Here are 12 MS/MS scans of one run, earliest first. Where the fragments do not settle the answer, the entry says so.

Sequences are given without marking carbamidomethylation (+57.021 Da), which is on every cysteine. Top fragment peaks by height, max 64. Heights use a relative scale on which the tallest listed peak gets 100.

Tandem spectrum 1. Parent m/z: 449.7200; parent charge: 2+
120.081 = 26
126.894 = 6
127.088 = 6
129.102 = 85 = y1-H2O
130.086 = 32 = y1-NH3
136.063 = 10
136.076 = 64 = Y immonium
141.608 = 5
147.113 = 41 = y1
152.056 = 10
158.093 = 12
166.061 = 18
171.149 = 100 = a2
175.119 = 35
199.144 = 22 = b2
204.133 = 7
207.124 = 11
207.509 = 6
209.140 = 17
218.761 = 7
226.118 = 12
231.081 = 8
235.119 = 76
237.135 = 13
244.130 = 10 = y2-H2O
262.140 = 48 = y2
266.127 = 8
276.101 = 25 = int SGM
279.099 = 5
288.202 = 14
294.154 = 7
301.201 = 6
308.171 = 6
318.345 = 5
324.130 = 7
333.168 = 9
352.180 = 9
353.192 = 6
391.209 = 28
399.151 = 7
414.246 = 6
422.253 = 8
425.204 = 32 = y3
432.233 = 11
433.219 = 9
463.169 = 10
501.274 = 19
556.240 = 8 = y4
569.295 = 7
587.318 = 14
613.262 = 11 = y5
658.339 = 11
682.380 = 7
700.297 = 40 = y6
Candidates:
- VVSGMYDK (confidence 99%)
Calculated monoisotopic mass: 897.4266 Da; Share of listed intensity explained: 51%; Bond coverage: 6 of 7; Protein's organism: Proteus mirabilis; Order taken from the database: none

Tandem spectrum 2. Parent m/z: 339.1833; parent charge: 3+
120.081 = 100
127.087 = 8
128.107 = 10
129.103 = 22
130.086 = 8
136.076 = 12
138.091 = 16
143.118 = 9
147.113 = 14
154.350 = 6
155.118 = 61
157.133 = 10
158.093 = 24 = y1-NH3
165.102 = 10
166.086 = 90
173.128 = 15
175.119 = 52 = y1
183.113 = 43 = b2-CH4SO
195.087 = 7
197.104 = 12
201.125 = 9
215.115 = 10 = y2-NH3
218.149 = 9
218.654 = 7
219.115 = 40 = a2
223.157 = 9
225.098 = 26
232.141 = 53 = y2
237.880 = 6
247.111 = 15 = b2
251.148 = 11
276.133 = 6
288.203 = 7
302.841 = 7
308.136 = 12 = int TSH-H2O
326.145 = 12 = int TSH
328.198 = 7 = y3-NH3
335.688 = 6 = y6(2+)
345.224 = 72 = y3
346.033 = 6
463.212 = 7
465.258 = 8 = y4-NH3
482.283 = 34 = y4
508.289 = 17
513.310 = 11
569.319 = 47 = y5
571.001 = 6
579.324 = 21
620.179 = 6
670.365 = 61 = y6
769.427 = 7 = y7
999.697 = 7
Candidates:
- VM(ox)VTSHLGR (confidence 90%)
Calculated monoisotopic mass: 1014.5280 Da; Share of listed intensity explained: 46%; Bond coverage: 7 of 8; Order taken from the database: V1-M2

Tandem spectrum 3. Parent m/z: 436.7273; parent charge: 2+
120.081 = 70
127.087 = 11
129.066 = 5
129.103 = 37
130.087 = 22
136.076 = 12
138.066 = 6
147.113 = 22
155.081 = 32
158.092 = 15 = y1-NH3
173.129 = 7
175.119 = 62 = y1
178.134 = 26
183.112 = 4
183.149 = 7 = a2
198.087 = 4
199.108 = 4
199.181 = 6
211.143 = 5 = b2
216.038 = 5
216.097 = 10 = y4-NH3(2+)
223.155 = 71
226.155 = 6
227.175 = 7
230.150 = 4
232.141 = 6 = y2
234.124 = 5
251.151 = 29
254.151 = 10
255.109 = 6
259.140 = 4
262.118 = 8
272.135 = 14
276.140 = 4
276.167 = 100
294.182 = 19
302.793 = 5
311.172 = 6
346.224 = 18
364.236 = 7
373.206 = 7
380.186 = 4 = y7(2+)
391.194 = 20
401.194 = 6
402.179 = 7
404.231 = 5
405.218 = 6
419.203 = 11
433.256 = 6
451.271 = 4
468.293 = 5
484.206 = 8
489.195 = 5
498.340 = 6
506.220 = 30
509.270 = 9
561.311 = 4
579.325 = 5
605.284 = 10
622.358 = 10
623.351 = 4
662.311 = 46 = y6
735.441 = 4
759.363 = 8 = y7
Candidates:
- IPVDDTGR (confidence 85%)
- something unlisted (confidence 15%)
Calculated monoisotopic mass: 871.4399 Da; Share of listed intensity explained: 17%; Bond coverage: 4 of 7; Order taken from the database: V3-T6
Likely interfering peptide: HILSQFK (2+, m/z 436.75): 147.11 y1, 251.15 b2, 294.18 y2, 364.24 b3, 509.27 y4, 579.33 b5, 622.36 y5, 735.44 y6

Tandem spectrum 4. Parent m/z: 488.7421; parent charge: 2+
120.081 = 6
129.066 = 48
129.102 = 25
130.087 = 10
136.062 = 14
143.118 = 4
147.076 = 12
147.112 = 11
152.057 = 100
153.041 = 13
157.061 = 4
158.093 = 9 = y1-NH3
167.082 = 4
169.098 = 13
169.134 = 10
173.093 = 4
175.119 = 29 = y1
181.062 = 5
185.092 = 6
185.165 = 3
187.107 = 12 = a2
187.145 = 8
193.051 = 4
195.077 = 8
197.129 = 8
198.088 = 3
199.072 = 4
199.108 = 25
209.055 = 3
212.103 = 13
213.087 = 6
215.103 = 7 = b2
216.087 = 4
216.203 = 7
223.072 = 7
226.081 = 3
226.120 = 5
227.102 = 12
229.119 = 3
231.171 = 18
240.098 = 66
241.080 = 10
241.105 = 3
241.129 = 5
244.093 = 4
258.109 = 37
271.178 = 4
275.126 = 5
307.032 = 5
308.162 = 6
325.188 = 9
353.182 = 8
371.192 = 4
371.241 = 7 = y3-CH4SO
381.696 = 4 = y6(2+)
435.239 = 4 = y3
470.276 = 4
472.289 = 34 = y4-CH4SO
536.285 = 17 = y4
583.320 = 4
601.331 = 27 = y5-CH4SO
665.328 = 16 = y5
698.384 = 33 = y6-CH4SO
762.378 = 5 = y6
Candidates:
- VDPETLM(ox)R (confidence 90%)
Calculated monoisotopic mass: 975.4695 Da; Share of listed intensity explained: 25%; Bond coverage: 5 of 7; Protein's organism: Proteus mirabilis; Order taken from the database: V1-D2, L6-M7

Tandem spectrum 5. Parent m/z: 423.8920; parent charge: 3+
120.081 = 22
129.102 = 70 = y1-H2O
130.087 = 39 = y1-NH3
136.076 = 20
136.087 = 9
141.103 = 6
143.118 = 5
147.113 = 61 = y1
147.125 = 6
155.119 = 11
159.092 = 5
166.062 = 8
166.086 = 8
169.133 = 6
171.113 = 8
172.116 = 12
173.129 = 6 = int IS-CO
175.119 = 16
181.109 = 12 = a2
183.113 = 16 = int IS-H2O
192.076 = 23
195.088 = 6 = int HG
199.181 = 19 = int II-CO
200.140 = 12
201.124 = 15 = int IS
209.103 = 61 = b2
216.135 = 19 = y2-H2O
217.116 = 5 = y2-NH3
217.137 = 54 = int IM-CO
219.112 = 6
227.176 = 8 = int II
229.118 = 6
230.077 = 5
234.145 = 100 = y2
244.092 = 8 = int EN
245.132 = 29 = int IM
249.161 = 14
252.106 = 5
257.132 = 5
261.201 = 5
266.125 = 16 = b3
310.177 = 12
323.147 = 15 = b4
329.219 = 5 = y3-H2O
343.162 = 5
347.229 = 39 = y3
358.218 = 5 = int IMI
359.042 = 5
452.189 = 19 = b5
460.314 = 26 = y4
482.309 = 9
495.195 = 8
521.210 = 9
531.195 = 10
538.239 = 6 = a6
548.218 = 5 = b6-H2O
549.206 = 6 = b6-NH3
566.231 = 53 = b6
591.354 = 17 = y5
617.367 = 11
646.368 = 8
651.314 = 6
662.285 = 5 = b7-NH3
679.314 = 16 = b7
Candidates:
- AHGGENIMIISK (confidence 99%)
Calculated monoisotopic mass: 1268.6547 Da; Share of listed intensity explained: 71%; Bond coverage: 10 of 11; Protein's organism: Proteus mirabilis; Order taken from the database: A1-H2

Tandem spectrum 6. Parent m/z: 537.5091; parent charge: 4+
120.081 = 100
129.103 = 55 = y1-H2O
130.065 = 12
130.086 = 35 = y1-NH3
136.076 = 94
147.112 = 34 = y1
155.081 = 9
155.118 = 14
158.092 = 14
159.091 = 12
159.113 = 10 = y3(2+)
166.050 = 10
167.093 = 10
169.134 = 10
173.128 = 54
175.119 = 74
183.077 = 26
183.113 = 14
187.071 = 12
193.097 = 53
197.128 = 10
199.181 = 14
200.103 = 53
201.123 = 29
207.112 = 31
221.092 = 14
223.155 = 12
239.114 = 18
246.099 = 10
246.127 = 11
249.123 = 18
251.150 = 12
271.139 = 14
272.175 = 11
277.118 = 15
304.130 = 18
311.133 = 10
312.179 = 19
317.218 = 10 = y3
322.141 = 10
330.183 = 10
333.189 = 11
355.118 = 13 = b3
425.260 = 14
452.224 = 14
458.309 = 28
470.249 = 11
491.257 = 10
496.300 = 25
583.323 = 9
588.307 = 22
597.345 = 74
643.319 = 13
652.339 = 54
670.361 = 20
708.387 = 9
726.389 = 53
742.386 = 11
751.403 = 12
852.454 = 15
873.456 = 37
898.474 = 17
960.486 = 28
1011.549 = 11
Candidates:
- GCHLDAQM(ox)VHDATHQLGLK (confidence 60%)
- something unlisted (confidence 40%)
Likely interfering peptide: LSFETAIHR (2+, m/z 537.29): 175.12 y1, 201.12 b2, 312.18 y2, 425.26 y3, 496.30 y4, 597.35 y5, 726.39 y6, 873.46 y7, 960.49 y8

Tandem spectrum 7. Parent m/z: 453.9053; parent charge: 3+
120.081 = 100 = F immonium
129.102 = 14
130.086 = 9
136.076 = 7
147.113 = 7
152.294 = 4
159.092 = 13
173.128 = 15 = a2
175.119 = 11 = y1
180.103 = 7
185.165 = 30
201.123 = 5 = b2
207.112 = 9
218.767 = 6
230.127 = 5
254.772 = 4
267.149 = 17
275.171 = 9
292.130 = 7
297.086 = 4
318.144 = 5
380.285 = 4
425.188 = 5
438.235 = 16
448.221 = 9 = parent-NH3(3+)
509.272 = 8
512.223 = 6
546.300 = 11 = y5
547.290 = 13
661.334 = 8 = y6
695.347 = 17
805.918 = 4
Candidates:
- LSFTIHDSGNLR (confidence 90%)
Calculated monoisotopic mass: 1358.6943 Da; Share of listed intensity explained: 41%; Bond coverage: 4 of 11; Protein's organism: Proteus mirabilis; Order taken from the database: L1-S2, F3-H6, S8-L11
Likely interfering peptide: VIWAYGAK (2+, m/z 454.26): 147.11 y1, 275.17 y3, 438.24 y4, 509.27 y5, 695.35 y6

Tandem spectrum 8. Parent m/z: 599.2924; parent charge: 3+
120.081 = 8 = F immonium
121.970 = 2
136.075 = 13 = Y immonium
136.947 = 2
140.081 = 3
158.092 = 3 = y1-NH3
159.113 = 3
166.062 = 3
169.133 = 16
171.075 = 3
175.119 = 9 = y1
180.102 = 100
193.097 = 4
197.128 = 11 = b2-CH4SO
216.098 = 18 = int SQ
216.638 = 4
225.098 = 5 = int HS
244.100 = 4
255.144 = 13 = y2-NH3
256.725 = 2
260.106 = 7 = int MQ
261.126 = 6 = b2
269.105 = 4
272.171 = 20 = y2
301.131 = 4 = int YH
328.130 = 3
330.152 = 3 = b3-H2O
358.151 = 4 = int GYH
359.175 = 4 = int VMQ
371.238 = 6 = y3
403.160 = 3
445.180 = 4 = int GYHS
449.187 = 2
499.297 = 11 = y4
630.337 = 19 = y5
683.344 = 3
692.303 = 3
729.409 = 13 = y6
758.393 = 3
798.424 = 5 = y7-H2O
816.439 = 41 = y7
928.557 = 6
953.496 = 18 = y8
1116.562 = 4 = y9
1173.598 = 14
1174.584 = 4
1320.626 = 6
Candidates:
- LM(ox)SQFGYHSVMQVPR (confidence 99%)
Calculated monoisotopic mass: 1794.8545 Da; Share of listed intensity explained: 56%; Bond coverage: 10 of 14; Protein's organism: Proteus mirabilis; Order taken from the database: L1-M2, S3-G6

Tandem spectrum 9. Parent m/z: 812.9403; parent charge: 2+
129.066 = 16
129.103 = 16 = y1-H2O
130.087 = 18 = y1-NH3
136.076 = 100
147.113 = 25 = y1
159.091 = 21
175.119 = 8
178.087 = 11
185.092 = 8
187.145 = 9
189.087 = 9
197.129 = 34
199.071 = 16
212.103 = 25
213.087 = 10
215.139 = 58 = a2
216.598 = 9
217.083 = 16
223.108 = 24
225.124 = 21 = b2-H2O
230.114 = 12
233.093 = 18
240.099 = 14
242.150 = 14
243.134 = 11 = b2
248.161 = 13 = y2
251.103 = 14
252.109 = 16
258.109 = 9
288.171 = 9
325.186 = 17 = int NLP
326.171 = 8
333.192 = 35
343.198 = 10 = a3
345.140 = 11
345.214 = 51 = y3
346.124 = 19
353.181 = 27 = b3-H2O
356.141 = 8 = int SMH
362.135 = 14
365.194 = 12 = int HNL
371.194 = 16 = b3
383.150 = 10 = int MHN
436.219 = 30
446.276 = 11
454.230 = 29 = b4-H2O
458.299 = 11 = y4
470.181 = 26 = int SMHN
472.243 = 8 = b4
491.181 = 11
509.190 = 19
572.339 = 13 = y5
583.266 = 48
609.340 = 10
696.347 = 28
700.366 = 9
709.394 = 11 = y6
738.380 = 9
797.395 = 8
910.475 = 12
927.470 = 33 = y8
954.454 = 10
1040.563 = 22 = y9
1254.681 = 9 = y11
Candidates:
- ELQTLISMHNLPTK (confidence 99%)
Calculated monoisotopic mass: 1623.8654 Da; Share of listed intensity explained: 40%; Bond coverage: 11 of 13; Protein's organism: Proteus mirabilis; Order taken from the database: E1-L2, S7-M8
Likely interfering peptide: YSEQYSEEYLWK (2+, m/z 812.86): 251.10 b2, 333.19 y2, 446.28 y3, 609.34 y4, 738.38 y5, 954.45 y7

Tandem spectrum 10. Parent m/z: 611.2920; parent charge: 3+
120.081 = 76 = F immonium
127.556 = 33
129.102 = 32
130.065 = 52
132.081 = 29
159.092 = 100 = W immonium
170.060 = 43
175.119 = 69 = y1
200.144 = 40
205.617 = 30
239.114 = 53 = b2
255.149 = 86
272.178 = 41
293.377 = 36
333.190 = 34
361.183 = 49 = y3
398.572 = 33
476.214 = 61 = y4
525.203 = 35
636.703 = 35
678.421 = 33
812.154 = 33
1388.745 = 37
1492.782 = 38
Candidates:
- THQVWSIEIFDDADR (confidence 90%)
Calculated monoisotopic mass: 1830.8537 Da; Share of listed intensity explained: 37%; Bond coverage: 4 of 14; Protein's organism: Proteus mirabilis; Order taken from the database: T1-H2, Q3-D11, A13-D14

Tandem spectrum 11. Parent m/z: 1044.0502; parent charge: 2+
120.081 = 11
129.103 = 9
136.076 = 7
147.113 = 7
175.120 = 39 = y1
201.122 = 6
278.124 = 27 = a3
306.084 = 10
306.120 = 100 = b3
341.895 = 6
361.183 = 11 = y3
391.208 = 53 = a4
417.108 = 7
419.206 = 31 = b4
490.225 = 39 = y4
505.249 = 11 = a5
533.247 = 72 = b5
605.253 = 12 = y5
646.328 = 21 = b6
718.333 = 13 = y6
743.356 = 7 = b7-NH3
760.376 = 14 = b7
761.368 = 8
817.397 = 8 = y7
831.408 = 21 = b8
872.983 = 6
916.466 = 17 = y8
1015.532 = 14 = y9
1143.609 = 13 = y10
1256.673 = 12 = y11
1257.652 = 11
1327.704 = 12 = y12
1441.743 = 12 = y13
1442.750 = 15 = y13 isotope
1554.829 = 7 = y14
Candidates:
- (pyro)-QGHINLNAIQVVVLDEADR (confidence 99%)
Calculated monoisotopic mass: 2086.0807 Da; Share of listed intensity explained: 87%; Bond coverage: 15 of 18; Protein's organism: Proteus mirabilis; Order taken from the database: Q1-H3, A17-D18

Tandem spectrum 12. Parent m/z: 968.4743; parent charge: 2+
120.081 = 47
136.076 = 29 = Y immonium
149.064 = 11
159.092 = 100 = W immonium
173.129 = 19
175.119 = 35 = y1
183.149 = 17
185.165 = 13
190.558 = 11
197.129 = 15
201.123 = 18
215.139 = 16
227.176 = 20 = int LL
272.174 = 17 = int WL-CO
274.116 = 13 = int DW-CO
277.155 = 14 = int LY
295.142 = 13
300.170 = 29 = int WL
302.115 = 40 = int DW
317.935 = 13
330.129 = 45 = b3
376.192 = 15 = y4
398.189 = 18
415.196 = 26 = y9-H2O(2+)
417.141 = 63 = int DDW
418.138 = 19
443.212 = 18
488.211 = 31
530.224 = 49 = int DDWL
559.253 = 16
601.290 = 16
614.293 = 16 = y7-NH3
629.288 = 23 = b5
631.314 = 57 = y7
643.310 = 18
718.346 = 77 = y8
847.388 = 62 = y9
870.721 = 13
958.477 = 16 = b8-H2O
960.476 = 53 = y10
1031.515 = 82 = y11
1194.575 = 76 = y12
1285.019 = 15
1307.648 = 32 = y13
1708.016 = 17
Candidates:
- VDDWLLYAIESPSASGGR (confidence 95%)
Calculated monoisotopic mass: 1934.9374 Da; Share of listed intensity explained: 73%; Bond coverage: 10 of 17; Protein's organism: Proteus mirabilis; Order taken from the database: V1-D3, W4-L5, P12-A14, S15-G17

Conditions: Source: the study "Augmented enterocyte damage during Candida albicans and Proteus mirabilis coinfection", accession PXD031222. The study's record names Candida albicans and Proteus mirabilis HI4320. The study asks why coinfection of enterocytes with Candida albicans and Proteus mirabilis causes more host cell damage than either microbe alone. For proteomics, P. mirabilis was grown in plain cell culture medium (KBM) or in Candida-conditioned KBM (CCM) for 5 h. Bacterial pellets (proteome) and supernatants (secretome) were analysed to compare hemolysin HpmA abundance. Conditions of this sample: strain: HI4320; medium: KBM cell culture medium; treatment: none (unconditioned medium); time: 5 h. Protein digestion was performed with trypsin. The mass spectrometer was Q Exactive HF.